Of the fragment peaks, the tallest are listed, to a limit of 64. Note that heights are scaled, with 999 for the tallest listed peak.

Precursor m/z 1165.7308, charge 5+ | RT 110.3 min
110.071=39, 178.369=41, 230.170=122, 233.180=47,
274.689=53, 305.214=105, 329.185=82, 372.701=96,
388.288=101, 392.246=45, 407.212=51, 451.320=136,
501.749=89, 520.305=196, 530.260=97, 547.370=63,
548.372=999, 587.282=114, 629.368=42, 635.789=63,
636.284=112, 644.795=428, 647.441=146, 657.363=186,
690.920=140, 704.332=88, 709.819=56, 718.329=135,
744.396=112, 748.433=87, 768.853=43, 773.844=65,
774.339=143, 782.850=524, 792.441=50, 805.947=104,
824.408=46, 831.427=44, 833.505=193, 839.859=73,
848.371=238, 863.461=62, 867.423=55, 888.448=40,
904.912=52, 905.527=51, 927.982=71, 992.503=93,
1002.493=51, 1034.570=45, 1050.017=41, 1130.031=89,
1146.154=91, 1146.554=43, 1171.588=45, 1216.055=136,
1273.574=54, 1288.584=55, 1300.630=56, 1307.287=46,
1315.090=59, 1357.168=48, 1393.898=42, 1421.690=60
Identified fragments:
y2 548.372
b12 2+ 782.850
b10 2+ 644.795
b13 2+ 848.371
b2 520.305
y5 833.505
b3 657.363
y3 647.441
b12-NH3 2+ 774.339
y7 2+ 690.920
y1 451.320
y16 2+ 1216.055
b11 2+ 718.329
b9 2+ 587.282
b4 744.396
b10-NH3 2+ 636.284
tag ion 305.214
y9 2+ 805.947
b8 2+ 530.260
b4 2+ 372.701
y12 2+ 992.503
b7 2+ 501.749
y14 2+ 1130.031
y8 2+ 748.433
b3 2+ 329.185
b13-NH3 2+ 839.859
y11 2+ 927.982
b12-H2O 2+ 773.844
b10-H2O 2+ 635.789
y10 2+ 863.461
b20 2+ 1421.690
y18-H3PO4 2+ 1315.090
b11-NH3 2+ 709.819
b18 2+ 1300.630
b18 3+ 867.423
b10 1288.584
y17 2+ 1273.574
y2 2+ 274.689
b14 2+ 904.912
b7 1002.493
b5-H2O 2+ 407.212
int(TK[+304.2071]EE) 792.441
b19 2+ 1357.168
b17 3+ 824.408
b1 392.246
b16 2+ 1171.588
b5 831.427
a3 629.368
y13 2+ 1050.017
b6 888.448
imm. H 110.071
Interpretation: [+304.2071]-SQHSSGNGNDFEMITK[+304.2071]EELEQQT[+79.9663]DGDC[+57.0215]DEEDDDK[+304.2071]DGEVPK[+304.2071] - firm, 99%
Mass error: -2.2 ppm
Share of listed intensity explained: 88%
From protein: Translocation protein SEC62 (Sec62, Q8BU14)
Residues: 353-392
Organism: Mus musculus

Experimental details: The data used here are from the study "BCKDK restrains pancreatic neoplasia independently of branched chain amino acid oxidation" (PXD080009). The analysed material came from Mus musculus. Sample conditions: material: pancreas tissue; extract: phosphopeptide enrichment (Fe-NTA). Digested with trypsin. Instrument: Orbitrap Fusion Lumos (fragmentation by HCD).